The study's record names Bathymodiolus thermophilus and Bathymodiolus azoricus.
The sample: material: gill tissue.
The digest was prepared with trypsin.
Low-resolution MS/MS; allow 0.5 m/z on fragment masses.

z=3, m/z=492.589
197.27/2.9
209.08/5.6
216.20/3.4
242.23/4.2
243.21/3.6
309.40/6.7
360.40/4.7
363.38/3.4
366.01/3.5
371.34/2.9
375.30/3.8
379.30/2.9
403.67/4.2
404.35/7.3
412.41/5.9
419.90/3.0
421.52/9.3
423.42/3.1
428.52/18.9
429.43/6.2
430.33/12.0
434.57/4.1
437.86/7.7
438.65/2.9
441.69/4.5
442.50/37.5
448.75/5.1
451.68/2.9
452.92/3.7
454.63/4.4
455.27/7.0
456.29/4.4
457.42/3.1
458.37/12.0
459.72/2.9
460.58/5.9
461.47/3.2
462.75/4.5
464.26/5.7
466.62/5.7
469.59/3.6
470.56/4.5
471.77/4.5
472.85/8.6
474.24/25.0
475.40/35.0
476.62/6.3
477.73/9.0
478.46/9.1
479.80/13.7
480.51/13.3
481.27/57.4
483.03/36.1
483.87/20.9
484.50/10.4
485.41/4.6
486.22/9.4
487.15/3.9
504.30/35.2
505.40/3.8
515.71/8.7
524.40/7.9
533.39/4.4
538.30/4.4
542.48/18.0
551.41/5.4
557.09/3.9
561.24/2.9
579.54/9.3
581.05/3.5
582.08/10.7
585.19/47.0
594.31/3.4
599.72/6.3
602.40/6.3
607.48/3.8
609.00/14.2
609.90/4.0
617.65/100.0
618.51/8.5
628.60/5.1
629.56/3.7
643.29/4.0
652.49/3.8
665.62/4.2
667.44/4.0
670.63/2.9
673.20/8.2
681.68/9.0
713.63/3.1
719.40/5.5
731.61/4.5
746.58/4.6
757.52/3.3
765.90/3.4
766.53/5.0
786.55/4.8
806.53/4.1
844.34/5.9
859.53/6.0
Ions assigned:
y10++ or y5+	617.65
y4+	504.30
b4+	474.24
b9-H2O++	542.48
b7++	430.33
y4-H2O+	486.22
b7-H2O++	421.52
b8-H2O++	477.73
b5+	602.40
b7+	859.53
b2+	242.23
y4-H2O+ 13C	487.15
y3+	375.30
y4+ 13C	505.40
Suggested sequence: IKMTQQELENNK (very strong)
Molecular formula: C61H106N18O22S | Monoisotopic mass: 1474.7450 Da | Matched intensity: 27% | Bonds covered: 6 of 11 | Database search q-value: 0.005 | Precursor neutral mass: 1474.745 Da